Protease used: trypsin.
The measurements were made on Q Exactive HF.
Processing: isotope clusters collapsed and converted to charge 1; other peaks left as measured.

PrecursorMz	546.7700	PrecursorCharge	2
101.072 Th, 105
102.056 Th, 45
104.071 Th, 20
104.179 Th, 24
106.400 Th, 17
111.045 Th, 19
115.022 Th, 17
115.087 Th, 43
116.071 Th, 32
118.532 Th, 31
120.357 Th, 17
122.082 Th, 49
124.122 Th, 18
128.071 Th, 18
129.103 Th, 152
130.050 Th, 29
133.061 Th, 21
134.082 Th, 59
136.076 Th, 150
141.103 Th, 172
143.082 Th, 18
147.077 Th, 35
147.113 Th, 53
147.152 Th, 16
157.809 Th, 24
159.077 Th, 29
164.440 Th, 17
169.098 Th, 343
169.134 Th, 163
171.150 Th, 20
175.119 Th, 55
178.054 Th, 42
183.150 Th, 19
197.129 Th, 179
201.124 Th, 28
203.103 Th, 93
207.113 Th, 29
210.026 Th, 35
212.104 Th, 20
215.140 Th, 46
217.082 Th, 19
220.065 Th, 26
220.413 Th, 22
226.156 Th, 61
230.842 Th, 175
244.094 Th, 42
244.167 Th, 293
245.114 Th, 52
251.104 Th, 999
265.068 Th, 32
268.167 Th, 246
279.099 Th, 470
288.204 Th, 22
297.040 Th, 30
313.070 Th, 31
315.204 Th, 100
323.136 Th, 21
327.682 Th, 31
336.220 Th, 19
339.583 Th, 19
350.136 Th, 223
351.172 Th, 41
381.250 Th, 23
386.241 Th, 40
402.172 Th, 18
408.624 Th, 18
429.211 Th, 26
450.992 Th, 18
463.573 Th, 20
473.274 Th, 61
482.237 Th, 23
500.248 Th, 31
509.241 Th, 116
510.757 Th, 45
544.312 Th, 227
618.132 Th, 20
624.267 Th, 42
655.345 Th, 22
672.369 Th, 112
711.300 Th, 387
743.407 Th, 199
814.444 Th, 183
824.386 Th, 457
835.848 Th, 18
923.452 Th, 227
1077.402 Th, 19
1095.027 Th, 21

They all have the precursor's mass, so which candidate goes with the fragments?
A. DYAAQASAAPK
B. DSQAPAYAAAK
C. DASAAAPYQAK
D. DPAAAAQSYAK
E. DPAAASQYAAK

Selected: A, DYAAQASAAPK. Matches (b and y ions) = 11 for A, 1 for B, 1 for C, 1 for D and 1 for E.

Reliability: 99%
Marked peaks: 101.072: immonium Q, 115.087: internal AA-CO, 129.103: y1-H2O, 136.076: immonium Y, 141.103: internal AP-CO, 143.082: internal AA, 147.113: y1, 159.077: internal AS, 169.098: internal AP, 226.156: y2-H2O, 244.167: y2, 251.104: a2, 279.099: b2, 315.204: y3, 327.682: y7-H2O^2, 350.136: b3, 386.241: y4, 473.274: y5, 544.312: y6, 655.345: y7-NH3, 672.369: y7, 743.407: y8, 814.444: y9